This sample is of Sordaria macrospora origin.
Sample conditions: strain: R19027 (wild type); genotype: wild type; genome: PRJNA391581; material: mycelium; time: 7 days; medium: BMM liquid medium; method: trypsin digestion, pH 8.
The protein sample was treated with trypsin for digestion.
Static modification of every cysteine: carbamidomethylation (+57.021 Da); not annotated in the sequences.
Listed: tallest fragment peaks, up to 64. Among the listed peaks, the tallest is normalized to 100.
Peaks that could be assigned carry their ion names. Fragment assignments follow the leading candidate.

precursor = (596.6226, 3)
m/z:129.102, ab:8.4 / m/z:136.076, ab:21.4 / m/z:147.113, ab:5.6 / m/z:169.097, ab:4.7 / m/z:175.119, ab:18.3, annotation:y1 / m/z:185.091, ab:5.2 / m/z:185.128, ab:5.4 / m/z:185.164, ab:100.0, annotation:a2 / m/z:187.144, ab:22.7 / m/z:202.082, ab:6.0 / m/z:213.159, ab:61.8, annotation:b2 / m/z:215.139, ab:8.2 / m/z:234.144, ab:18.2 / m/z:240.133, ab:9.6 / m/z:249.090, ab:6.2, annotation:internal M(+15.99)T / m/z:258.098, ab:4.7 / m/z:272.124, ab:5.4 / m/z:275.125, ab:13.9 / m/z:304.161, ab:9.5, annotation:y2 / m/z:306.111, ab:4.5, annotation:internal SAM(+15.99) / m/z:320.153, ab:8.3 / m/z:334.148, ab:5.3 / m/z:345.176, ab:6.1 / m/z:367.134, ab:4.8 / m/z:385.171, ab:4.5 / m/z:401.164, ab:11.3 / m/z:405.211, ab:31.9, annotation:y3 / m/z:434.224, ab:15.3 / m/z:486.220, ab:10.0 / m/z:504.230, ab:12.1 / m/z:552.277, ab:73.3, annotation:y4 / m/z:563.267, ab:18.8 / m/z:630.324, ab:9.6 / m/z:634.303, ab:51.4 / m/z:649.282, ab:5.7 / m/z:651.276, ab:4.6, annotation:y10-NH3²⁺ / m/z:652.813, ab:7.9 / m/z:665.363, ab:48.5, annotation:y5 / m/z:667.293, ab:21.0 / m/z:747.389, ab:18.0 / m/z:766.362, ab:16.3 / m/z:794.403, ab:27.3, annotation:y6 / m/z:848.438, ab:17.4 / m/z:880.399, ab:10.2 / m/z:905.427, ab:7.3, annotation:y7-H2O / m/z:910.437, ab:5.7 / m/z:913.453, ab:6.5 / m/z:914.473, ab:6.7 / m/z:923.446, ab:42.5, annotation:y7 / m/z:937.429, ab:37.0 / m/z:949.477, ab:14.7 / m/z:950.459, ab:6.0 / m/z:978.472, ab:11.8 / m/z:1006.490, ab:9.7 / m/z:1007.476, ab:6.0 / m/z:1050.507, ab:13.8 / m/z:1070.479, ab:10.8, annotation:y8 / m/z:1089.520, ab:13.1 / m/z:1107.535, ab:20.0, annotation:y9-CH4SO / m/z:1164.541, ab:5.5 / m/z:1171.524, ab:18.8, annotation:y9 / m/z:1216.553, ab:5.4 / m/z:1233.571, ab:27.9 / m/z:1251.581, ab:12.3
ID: VLVSAM(+15.99)TM(+15.99)EEIFTER (confidence 99%)
Modifications: oxidation on M6 and oxidation on M8
Error: -1.2 ppm
Cleavages seen: 10 of 14
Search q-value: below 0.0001
From protein: Band 7 domain-containing protein (SMACR_07504, A0A8S8ZGI3)
Protein's organism: Sordaria macrospora
Further peaks fit a co-eluting peptide: HHQTYVNGLNSALTTIAEAESK, 4+, precursor 596.80. Ions: 147.113 y1 | 234.144 y2 | 275.125 b2 | 434.224 y4 | 504.230 b4 | 563.267 y5 | 634.303 y6 | 667.293 b5 | 747.389 y7 | 766.362 b6 | 848.438 y8 | 880.399 b7 | 937.429 b8 | 949.477 y9 | 1050.507 b9 | 1251.581 b11